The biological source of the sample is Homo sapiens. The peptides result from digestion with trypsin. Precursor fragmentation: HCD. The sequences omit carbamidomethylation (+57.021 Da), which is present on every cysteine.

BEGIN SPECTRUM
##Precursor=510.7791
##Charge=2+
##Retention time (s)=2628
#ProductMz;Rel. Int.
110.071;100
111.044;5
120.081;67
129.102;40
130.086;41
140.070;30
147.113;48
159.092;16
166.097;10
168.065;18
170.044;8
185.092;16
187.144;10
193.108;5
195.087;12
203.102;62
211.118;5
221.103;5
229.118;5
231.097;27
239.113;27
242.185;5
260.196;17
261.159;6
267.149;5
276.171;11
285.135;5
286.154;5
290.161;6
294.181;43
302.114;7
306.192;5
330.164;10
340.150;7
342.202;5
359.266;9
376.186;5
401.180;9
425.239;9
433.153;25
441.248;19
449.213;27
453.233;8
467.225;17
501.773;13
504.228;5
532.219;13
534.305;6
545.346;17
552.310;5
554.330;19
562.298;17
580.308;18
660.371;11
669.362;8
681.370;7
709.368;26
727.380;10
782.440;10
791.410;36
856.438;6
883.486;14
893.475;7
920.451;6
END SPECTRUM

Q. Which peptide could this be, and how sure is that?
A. HTLDIFFK
Estimated confidence: secure

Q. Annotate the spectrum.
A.
147.113: y1
294.181: y2
441.248: y3
554.330: y4
669.362: y5
782.440: y6
883.486: y7
239.113: b2
467.225: b4
580.308: b5
727.380: b6
129.102: y1-H2O
130.086: y1-NH3
276.171: y2-H2O
221.103: b2-H2O
449.213: b4-H2O
562.298: b5-H2O
709.368: b6-H2O
856.438: b7-H2O
211.118: a2
552.310: a5
501.773: prec-H2O(2+)
229.118: internal LD
261.159: internal IF
330.164: internal TLD
342.202: internal LDI
376.186: internal DIF
110.071: immonium H
120.081: immonium F

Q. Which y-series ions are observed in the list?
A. y1, y2, y3, y4, y5, y6 and y7.

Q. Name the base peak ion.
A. The ion immonium H accounts for m/z 110.071: the immonium ion of histidine.

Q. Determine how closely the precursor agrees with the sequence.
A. Taking 510.7793 as the calculated m/z, the error equals -0.4 ppm.